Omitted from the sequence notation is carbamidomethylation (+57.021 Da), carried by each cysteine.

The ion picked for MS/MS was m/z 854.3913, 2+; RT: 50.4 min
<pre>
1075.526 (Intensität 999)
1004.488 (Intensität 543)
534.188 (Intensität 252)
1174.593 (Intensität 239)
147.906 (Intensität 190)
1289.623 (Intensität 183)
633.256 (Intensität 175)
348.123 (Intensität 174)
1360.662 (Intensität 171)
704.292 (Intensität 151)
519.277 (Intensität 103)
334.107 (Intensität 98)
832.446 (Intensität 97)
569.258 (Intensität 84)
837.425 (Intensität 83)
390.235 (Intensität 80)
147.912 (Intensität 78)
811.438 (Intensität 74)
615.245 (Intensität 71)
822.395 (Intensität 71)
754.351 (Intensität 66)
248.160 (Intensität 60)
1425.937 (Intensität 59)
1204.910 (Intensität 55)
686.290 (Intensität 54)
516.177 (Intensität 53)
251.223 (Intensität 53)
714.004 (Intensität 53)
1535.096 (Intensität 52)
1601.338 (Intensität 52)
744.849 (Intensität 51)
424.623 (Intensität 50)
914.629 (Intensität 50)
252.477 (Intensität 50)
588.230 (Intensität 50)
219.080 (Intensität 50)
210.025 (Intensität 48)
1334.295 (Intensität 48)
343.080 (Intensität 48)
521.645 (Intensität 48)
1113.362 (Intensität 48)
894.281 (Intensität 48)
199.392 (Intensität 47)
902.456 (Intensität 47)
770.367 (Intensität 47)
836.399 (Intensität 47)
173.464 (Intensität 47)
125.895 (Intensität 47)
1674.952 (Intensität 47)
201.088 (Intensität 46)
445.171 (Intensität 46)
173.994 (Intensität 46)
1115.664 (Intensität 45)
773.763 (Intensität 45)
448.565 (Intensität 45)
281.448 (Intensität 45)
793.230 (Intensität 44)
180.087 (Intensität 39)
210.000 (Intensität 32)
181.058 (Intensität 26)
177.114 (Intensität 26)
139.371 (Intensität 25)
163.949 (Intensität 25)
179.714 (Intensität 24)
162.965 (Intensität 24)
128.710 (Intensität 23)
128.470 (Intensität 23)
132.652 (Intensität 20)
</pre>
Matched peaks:
m/z 248.160: y2 +TK
m/z 390.235: y4 +AA
m/z 519.277: y5 +E
m/z 832.446: y8 +EAI
m/z 1004.488: y10 +GD
m/z 1075.526: y11 +A
m/z 1174.593: y12 +V
m/z 1289.623: y13 +D
m/z 1360.662: y14 +A
m/z 754.351: y15++ +M(ox)
m/z 201.088: b2 +AE
m/z 348.123: b3 +M(ox)
m/z 534.188: b5 +AD
m/z 633.256: b6 +V
m/z 704.292: b7 +A
m/z 516.177: b5-H2O
m/z 569.258: b6-CH4SO
m/z 615.245: b6-H2O
m/z 822.395: parent-CH4SO++
m/z 219.080: internal M(ox)A
m/z 334.107: internal M(ox)AD
Leading candidate: AEM(ox)ADVAGDEAIEAATK, probability 0.99
Mods: oxidation on M3
Elemental formula: C69H114N18O30S
Calculated mass: 1706.7669 Da
Error: +0.7 ppm
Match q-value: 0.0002
Protein: Methyl-accepting transducer domain-containing protein (cbdbA728, A0A916P4J0)
Residues: 282-298
Taxon: Dehalococcoides mccartyi
Measured neutral mass: 1706.768 Da
Residues whose order the peaks leave open: A1-E2, G8-D9, E10-I12, T16-K17

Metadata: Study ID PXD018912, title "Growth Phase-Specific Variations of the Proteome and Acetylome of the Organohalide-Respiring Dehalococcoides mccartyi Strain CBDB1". The biological source of the sample is Dehalococcoides mccartyi CBDB1. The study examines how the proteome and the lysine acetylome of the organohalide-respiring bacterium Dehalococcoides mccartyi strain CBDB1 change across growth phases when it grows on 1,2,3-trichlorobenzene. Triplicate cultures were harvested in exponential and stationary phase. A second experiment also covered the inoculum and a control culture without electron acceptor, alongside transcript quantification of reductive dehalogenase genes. Sample conditions: strain: CBDB1; material: cells; medium: carbonate-buffered synthetic medium with acetate, hydrogen and 1,2,3-trichlorobenzene. Proteins were cut into peptides with trypsin.